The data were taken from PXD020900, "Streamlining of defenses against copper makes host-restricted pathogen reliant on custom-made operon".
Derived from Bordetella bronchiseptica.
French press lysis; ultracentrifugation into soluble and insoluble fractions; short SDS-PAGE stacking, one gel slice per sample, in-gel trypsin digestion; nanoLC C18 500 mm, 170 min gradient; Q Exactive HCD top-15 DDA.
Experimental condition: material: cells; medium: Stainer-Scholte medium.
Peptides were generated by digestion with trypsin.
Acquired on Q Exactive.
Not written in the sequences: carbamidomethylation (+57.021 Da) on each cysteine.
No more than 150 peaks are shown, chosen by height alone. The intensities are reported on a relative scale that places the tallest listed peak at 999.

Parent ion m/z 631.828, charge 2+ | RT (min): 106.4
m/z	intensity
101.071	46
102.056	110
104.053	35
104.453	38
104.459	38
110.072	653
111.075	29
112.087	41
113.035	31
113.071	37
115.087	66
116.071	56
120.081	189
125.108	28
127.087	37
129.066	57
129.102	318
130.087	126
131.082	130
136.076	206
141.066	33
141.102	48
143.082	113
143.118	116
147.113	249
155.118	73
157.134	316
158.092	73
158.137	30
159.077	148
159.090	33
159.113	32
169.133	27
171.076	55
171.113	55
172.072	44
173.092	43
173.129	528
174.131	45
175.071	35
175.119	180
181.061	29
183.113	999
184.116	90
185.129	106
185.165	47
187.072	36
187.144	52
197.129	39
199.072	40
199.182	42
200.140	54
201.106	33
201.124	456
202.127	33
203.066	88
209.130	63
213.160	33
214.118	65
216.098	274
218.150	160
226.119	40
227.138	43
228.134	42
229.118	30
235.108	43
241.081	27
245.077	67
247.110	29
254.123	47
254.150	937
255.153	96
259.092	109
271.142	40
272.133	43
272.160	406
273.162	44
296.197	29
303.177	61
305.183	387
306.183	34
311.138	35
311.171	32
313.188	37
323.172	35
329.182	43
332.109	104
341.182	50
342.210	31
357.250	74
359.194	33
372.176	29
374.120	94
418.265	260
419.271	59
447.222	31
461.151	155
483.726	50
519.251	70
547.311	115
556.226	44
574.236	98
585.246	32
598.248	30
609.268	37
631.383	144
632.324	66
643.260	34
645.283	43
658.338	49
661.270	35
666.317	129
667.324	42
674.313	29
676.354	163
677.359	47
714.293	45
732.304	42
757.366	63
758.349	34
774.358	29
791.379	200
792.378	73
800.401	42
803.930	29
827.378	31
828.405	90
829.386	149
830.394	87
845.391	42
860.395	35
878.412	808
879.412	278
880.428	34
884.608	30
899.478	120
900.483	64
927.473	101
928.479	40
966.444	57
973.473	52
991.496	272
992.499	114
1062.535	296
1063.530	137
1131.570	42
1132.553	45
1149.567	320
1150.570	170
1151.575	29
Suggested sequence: ISALSDEELSAK [0.99]
Chemical formula: C53H91N13O22
Monoisotopic mass: 1261.6402 Da
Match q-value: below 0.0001
From protein: Protein translocase subunit SecA (secA, Q7WFT1)
Species: Bordetella bronchiseptica
Neutral mass: 1261.641 Da
Residues the ladder does not order: none
Identified fragments: 102.056 (imm. E), 129.102 (y1-H2O), 130.087 (y1-NH3), 131.082 (int SA-CO), 141.066 (int SA-H2O), 147.113 (y1), 157.134 (int AL-CO), 158.137 (int AL-CO M+1), 159.077 (int SA), 173.129 (a2), 174.131 (a2 M+1), 175.071 (int SD-CO), 183.113 (b2-H2O), 184.116 (b2-H2O M+1), 185.129 (int AL), 200.140 (y2-H2O), 201.124 (b2), 202.127 (b2 M+1), 203.066 (int SD), 218.150 (y2), 241.081 (int EE-H2O), 245.077 (int DE), 254.150 (b3-H2O), 255.153 (b3-H2O M+1), 259.092 (int EE), 272.160 (b3), 273.162 (b3 M+1), 305.183 (y3), 306.183 (y3 M+1), 332.109 (int SDE), 359.194 (int SALS), 372.176 (int EEL), 374.120 (int DEE), 418.265 (y4), 419.271 (y4 M+1), 461.151 (int SDEE), 547.311 (y5), 658.338 (y6-H2O), 676.354 (y6), 677.359 (y6 M+1), 774.358 (y7-NH3), 791.379 (y7), 792.378 (y7 M+1), 827.378 (b8-H2O), 845.391 (b8), 860.395 (y8-H2O), 878.412 (y8), 879.412 (y8 M+1), 991.496 (y9), 992.499 (y9 M+1), 1062.535 (y10), 1063.530 (y10 M+1), 1149.567 (y11), 1150.570 (y11 M+1), 1151.575 (y11 M+2)